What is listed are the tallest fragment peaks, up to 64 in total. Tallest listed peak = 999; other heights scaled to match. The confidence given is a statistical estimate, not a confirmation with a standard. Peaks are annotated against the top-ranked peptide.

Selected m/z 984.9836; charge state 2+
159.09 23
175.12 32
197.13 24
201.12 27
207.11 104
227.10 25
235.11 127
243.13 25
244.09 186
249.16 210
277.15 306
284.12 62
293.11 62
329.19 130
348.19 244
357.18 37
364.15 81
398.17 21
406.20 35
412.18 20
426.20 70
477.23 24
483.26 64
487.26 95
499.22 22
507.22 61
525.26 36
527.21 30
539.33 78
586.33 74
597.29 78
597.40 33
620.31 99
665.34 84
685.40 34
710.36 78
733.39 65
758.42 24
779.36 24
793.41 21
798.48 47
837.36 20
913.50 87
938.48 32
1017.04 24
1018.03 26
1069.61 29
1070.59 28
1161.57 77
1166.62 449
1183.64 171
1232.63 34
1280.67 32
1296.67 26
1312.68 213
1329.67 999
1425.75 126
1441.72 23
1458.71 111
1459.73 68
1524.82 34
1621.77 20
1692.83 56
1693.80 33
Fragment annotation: {"1329.67": "y12", "277.15": "b2", "348.19": "b3", "249.16": "a2", "235.11": "internal-YA", "1458.71": "y13", "207.11": "internal-YA-CO", "620.31": "y5", "665.34": "y12²⁺", "364.15": "internal-AYE", "597.29": "internal-PADT[Formyl]AL", "1161.57": "y10", "733.39": "y6", "284.12": "internal-PAD", "293.11": "internal-YE", "507.22": "y4", "1692.83": "y15", "1232.63": "y11", "527.21": "internal-YAYE", "227.10": "internal-EP", "398.17": "internal-YAY", "1621.77": "y14"}
Rank 1: LYAYEPADT[Formyl]ALLLDNMK
Confidence in the match: high, 85%
Could also be: another sequence or form (very low, 15%)
PTMs: formylation on T9 | Calculated mass: 1967.9550 Da | Share of listed intensity explained: 52% | Backbone bonds with an ion: 9 of 16 | Taxon: Homo sapiens | Neutral mass: 1967.953 Da

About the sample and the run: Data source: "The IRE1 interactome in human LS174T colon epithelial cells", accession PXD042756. The origin of the sample is Homo sapiens. Recorded for this sample: strain: LS174T; material: colon epithelial cell line. Protease: trypsin. Measured on Q Exactive. Fragment m/z values are singly charged equivalents where a charge could be assigned, and as recorded otherwise.